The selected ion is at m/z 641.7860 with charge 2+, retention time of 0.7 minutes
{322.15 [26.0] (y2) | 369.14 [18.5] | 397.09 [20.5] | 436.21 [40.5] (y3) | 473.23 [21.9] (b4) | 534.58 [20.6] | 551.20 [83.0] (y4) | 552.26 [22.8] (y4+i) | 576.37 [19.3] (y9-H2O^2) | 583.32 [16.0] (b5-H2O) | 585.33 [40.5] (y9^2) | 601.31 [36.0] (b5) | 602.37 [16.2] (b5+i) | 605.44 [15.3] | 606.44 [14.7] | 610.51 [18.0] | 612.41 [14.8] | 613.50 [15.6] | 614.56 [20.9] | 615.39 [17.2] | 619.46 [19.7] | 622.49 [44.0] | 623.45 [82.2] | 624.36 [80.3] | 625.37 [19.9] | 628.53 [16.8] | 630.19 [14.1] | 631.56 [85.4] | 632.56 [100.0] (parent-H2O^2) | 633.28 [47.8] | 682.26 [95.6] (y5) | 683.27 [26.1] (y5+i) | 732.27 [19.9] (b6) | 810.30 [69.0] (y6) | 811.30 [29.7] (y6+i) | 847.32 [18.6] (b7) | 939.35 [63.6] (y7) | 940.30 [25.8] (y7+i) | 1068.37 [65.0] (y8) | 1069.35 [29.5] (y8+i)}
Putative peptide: LTEEQMDNFR (almost certain)
Mods: none
Elemental formula: C53H83N15O20S
Monoisotopic mass: 1281.5660 Da
Mass error: -6.6 ppm
Cleavages seen: 8 of 9
Order not shown by the fragments: F9-R10

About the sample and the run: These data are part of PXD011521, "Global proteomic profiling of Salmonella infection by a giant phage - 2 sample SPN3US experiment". The proteins underwent trypsin digestion. Note that the instrument was LTQ Orbitrap Velos. The fragment scans are low resolution (about ±0.5 m/z).